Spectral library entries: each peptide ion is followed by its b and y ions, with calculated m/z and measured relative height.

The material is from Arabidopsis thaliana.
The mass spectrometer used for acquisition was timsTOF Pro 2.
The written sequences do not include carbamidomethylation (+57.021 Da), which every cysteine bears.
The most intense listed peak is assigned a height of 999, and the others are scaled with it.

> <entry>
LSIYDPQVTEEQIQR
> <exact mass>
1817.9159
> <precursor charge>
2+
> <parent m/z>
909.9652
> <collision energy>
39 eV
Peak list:
m=1227.633 i=999 (y10)
m=592.298 i=619 (b5)
m=1342.660 i=512 (y11)
m=689.350 i=451 (b6)
m=802.405 i=436 (y6)
m=314.207 i=380 (b3)
m=1002.521 i=348 (y8)
m=477.271 i=332 (b4)
m=916.477 i=312 (b8)
m=416.262 i=272 (y3)
m=903.453 i=256 (y7)
m=544.320 i=228 (y4)
m=673.363 i=168 (y5)
m=1130.580 i=84 (y9)
//

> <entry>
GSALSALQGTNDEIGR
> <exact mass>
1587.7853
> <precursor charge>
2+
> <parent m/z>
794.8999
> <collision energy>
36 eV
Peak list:
m=487.251 i=999 (b6)
m=861.406 i=802 (y8)
m=703.337 i=781 (y6)
m=232.140 i=714 (y2)
m=1102.549 i=714 (y10)
m=804.385 i=666 (y7)
m=589.294 i=652 (y5)
m=1000.506 i=598 (b11)
m=1244.575 i=571 (b13)
m=1173.586 i=557 (y11)
m=1260.618 i=550 (y12)
m=989.465 i=380 (y9)
m=600.335 i=374 (b7)
//

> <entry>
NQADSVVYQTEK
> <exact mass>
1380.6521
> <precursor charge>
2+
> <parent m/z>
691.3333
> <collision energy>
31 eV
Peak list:
m=314.146 i=999 (b3)
m=767.393 i=577 (y6)
m=877.405 i=562 (b8)
m=668.325 i=533 (y5)
m=1068.521 i=525 (y9)
m=505.262 i=444 (y4)
m=1267.616 i=326 (y11)
m=1139.558 i=303 (y10)
m=866.462 i=200 (y7)
m=953.494 i=155 (y8)
//

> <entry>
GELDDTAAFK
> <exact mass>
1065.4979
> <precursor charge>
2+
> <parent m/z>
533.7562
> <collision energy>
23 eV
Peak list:
m=880.441 i=999 (y8)
m=767.357 i=666 (y7)
m=294.181 i=521 (y2)
m=436.255 i=376 (y4)
m=920.400 i=255 (b9)
m=365.218 i=237 (y3)
m=652.330 i=202 (y6)
m=537.303 i=128 (y5)
//

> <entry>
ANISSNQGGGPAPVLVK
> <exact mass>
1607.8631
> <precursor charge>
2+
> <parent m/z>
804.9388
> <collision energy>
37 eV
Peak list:
m=386.203 i=999 (b4)
m=555.386 i=962 (y5)
m=1022.599 i=879 (y11)
m=715.337 i=798 (b7)
m=359.265 i=679 (y3)
m=587.278 i=626 (b6)
m=886.401 i=559 (b10)
m=829.380 i=507 (b9)
m=780.498 i=455 (y8)
m=837.519 i=418 (y9)
m=723.476 i=410 (y7)
m=894.541 i=403 (y10)
m=1462.765 i=388 (b16)
m=1310.706 i=336 (y14)
m=1054.491 i=246 (b12)
m=1223.674 i=164 (y13)
//

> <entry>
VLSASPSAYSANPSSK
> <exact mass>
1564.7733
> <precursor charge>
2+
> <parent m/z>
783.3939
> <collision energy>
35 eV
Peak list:
m=853.405 i=999 (y8)
m=418.230 i=801 (y4)
m=1195.559 i=717 (y12)
m=555.314 i=564 (b6)
m=1108.527 i=557 (y11)
m=924.442 i=465 (y9)
m=690.342 i=435 (y7)
m=603.310 i=259 (y6)
//

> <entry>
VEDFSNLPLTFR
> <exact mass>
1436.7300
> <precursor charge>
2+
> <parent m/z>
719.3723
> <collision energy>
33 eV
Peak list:
m=805.373 i=999 (b7)
m=633.372 i=966 (y5)
m=947.531 i=916 (y8)
m=860.499 i=583 (y7)
m=692.289 i=541 (b6)
m=344.145 i=533 (b3)
m=746.456 i=466 (y6)
m=1209.626 i=450 (y10)
m=1094.599 i=341 (y9)
//

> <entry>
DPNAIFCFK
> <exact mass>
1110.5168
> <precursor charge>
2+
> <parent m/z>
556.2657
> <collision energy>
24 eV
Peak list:
m=454.212 i=999 (y3)
m=294.181 i=939 (y2)
m=899.444 i=831 (y7)
m=785.401 i=821 (y6)
m=601.280 i=772 (y4)
m=327.130 i=722 (b3)
m=398.167 i=594 (b4)
m=714.364 i=583 (y5)
m=511.251 i=485 (b5)
//